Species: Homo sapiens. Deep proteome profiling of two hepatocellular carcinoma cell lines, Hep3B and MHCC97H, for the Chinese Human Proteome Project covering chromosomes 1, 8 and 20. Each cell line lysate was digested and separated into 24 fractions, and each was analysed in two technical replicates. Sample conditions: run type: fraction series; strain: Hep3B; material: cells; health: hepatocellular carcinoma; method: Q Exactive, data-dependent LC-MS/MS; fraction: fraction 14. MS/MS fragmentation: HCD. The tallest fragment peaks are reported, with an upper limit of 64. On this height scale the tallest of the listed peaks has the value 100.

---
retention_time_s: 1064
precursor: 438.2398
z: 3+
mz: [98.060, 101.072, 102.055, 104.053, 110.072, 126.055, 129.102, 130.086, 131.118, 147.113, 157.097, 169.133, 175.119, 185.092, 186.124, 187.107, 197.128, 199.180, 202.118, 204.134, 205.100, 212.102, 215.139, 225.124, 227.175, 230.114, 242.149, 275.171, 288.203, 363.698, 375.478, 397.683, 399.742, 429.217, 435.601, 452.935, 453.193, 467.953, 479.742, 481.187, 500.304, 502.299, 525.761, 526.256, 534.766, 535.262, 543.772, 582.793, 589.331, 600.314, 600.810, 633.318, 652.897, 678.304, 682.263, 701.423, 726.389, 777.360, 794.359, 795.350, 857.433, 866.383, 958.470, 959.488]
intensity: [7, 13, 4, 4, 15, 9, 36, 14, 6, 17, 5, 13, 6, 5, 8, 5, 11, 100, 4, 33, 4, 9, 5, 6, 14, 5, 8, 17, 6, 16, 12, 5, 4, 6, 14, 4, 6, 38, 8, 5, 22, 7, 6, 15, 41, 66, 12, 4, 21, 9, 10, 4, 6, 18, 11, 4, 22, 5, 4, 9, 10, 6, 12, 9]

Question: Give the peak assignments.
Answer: y1 at 147.113 | y2 at 204.134 | y3 at 275.171 | y5 at 502.299 | y6 at 589.331 | y7 at 726.389 | y7(2+) at 363.698 | y8 at 857.433 | y8(2+) at 429.217 | y9 at 958.470 | y9(2+) at 479.742 | y10(2+) at 543.772 | y11(2+) at 600.314 | b2 at 227.175 | y1-H2O at 129.102 | y1-NH3 at 130.086 | y2-H2O at 186.124 | y2-NH3 at 187.107 | y10-H2O(2+) at 534.766 | y10-NH3(2+) at 535.262 | a2 at 199.180 | int. QT-CO at 202.118 | int. QT-H2O at 212.102 | int. QT at 230.114 | int. IQ at 242.149 | imm(Q) at 101.072 | imm(M) at 104.053 | imm(H) at 110.072

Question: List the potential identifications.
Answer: LIQTMHSNLAGK
How sure: almost certain, 99%

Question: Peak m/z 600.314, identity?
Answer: The identity of the m/z 600.314 peak is y11(2+): the last 11 residues (IQTMHSNLAGK), charge 2+.